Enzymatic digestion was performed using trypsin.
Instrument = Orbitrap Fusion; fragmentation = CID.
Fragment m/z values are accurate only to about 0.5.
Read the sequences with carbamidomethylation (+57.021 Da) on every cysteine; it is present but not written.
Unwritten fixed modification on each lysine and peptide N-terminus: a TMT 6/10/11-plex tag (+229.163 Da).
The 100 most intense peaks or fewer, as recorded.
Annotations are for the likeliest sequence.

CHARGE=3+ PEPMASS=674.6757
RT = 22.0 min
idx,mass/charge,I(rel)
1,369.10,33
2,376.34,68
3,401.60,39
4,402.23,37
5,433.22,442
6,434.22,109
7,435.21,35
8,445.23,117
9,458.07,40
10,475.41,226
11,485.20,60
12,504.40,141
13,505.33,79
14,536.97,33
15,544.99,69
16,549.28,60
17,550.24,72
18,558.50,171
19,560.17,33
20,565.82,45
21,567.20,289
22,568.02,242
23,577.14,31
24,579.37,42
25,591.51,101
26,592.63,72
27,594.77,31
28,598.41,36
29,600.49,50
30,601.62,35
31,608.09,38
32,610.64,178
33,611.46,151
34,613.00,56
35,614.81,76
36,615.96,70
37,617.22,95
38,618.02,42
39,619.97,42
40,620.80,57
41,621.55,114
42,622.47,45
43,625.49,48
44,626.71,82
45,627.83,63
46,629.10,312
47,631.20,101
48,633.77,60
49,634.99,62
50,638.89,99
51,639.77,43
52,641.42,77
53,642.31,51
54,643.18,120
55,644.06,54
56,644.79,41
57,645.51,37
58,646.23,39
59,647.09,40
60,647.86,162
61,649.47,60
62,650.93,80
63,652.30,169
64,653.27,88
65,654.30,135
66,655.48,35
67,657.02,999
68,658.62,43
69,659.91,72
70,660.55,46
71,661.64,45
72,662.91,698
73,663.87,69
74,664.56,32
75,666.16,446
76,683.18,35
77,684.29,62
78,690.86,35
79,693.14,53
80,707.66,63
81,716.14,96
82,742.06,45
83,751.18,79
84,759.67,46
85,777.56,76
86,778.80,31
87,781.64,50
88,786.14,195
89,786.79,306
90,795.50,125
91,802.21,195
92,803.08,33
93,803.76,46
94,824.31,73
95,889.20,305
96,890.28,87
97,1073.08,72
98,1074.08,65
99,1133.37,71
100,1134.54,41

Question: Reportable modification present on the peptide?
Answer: Nope.

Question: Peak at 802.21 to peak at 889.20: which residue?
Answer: Between the peaks lies a gap of 86.99, matching serine (S), for which the residue mass is 87.03.

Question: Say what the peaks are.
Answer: 376.34 y1 +K, 433.22 y2 +G, 504.40 y3 +A, 591.51 y4 +S, 475.41 y8++, 567.20 y10++ +PS, 610.64 y11++ +S, 802.21 b8, 889.20 b9 +S, 445.23 b9++, 629.10 b13++, 716.14 b15++ +SS, 795.50 b17++ +SA, 434.22 y2 M+1, 803.08 b8 M+1, 890.28 b9 M+1

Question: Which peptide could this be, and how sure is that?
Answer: GGSGGEGASPSPSSSSAGK
Estimated probability: 99%